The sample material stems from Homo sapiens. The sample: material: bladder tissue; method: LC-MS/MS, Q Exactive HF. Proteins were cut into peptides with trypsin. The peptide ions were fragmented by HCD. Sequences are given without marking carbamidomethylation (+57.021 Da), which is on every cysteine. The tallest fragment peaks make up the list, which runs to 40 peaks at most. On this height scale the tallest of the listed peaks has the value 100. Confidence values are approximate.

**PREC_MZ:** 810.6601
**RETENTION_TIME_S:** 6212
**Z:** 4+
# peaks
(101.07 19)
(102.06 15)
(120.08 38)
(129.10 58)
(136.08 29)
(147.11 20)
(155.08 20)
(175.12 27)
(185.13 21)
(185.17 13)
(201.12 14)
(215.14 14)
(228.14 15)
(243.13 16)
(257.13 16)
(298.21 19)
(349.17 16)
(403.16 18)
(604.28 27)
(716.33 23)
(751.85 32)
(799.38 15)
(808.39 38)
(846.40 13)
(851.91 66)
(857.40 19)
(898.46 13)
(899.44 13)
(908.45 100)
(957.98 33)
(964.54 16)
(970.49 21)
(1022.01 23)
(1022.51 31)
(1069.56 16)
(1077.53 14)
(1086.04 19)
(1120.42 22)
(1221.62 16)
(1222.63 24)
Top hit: [Carbamyl]-KPTETQELVQQVLSLATQDSDNPDLRDR
Estimated probability: 0.90
Calculated monoisotopic mass: 3238.6066 Da
Precursor error: +1.5 ppm
Cleavages seen: 11 of 27
Protein: AP-1 complex subunit beta-1 (AP1B1, Q10567)
Neutral mass: 3238.611 Da
Fragment annotation: 101.07 is imm Q, 102.06 is imm E, 175.12 is y1, 185.13 is int. LA, 201.12 is int. LS, 215.14 is int. EL-CO, 228.14 is int. VQ, 243.13 is int. EL, 257.13 is int. QQ, 716.33 is y12++, 751.85 is y13++, 799.38 is y14-H2O++, 808.39 is y14++, 851.91 is y15++, 857.40 is b7, 899.44 is y16-H2O++, 908.45 is y16++, 957.98 is y17++, 970.49 is b8, 1022.01 is y18++, 1022.51 is b27+++, 1069.56 is b9, 1077.53 is y19-NH3++, 1086.04 is y19++